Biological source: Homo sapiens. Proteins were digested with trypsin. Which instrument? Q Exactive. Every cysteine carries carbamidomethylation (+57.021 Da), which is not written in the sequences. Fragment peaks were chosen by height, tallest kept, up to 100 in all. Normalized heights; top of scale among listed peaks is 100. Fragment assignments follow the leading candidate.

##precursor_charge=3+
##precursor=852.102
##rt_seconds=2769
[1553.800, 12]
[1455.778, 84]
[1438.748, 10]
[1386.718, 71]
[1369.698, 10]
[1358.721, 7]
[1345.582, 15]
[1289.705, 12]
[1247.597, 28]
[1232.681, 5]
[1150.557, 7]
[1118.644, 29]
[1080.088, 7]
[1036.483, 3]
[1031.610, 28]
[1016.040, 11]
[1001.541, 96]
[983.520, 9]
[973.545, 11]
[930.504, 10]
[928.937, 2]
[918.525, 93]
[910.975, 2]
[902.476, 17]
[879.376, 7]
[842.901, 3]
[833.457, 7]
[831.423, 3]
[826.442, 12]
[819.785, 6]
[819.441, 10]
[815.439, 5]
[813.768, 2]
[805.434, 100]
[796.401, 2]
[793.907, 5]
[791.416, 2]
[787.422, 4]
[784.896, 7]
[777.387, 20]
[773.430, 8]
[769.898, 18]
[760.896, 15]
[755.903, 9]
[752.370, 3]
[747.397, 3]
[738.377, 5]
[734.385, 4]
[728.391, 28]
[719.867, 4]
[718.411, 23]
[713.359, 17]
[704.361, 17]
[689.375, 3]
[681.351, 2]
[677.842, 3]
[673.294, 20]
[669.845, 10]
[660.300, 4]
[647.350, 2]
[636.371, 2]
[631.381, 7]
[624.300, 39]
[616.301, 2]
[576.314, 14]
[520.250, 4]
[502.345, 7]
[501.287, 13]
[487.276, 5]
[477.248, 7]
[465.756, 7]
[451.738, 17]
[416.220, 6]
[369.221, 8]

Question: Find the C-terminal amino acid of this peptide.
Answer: Arginine, i.e. R.

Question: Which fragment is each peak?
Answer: 631.381 (y5) | 718.411 (y6 +S) | 805.434 (y7 +S) | 918.525 (y8 +L) | 1031.610 (y9 +L) | 1118.644 (y10 +S) | 1232.681 (y11 +N) | 1289.705 (y12 +G) | 777.387 (y14²⁺ +PS[Phospho]) | 636.371 (b6) | 773.430 (b7 +H) | 902.476 (b8 +E) | 451.738 (b8²⁺) | 1001.541 (b9 +V) | 787.422 (y7-H2O) | 1358.721 (y13-H3PO4) | 1455.778 (y14-H3PO4) | 728.391 (y14-H3PO4²⁺) | 910.975 (y17-H3PO4²⁺) | 1016.040 (y19-H3PO4²⁺) | 1080.088 (y20-H3PO4²⁺) | 983.520 (b9-H2O) | 1247.597 (b11-H2O) | 624.300 (b11-H2O²⁺) | 669.845 (b13-H3PO4²⁺) | 713.359 (b14-H3PO4²⁺) | 769.898 (b15-H3PO4²⁺) | 826.442 (b16-H3PO4²⁺) | 973.545 (a9) | 819.441 (precursor-H3PO4³⁺) | 477.248 (int. PLHE) | 576.314 (int. PLHEV)

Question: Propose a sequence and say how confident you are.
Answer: APEKPLHEVPS[Phospho]GNSLLSSETILR
Chance of being right: 99%
Also possible: none close

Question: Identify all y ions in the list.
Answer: y5, y6, y7, y8, y9, y10, y11, y12 and y14.